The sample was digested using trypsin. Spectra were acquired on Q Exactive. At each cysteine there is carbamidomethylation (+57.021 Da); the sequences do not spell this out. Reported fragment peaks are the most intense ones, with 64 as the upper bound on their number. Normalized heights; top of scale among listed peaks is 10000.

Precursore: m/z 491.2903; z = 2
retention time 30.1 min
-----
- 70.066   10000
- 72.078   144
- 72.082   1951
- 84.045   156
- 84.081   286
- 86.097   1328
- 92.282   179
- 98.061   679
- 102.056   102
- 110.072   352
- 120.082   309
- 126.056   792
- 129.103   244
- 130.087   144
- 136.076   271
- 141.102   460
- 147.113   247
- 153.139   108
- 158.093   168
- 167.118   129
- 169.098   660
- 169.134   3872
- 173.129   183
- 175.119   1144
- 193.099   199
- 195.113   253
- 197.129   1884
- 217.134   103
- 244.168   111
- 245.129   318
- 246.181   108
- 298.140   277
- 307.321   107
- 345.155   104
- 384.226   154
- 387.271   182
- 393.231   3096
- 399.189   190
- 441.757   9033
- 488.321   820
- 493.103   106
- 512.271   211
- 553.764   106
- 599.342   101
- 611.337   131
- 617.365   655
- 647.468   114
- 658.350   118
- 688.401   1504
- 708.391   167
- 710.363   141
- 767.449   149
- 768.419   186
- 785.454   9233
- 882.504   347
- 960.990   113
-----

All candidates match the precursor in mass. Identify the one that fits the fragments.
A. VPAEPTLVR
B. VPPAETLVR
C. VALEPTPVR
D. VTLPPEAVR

B fits best. Counting the matched b and y ions gives 9 for A, 11 for B, 5 for C and 4 for D.

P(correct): 99%
Assignments: 70.066 = imm. P, 72.082 = imm. V, 84.045 = imm. E-H2O, 86.097 = imm. L/I, 102.056 = imm. E, 141.102 = internal PA-CO, 158.093 = y1-NH3, 167.118 = internal PP-CO, 169.098 = internal PA, 169.134 = a2, 175.119 = y1, 195.113 = internal PP, 197.129 = b2, 298.140 = internal PAE, 384.226 = y7-H2O++, 387.271 = y3, 393.231 = y7++, 399.189 = internal PAET, 441.757 = y8++, 488.321 = y4, 512.271 = internal PAETL, 611.337 = internal PAETLV, 617.365 = y5, 688.401 = y6, 708.391 = b7, 767.449 = y7-H2O, 785.454 = y7, 882.504 = y8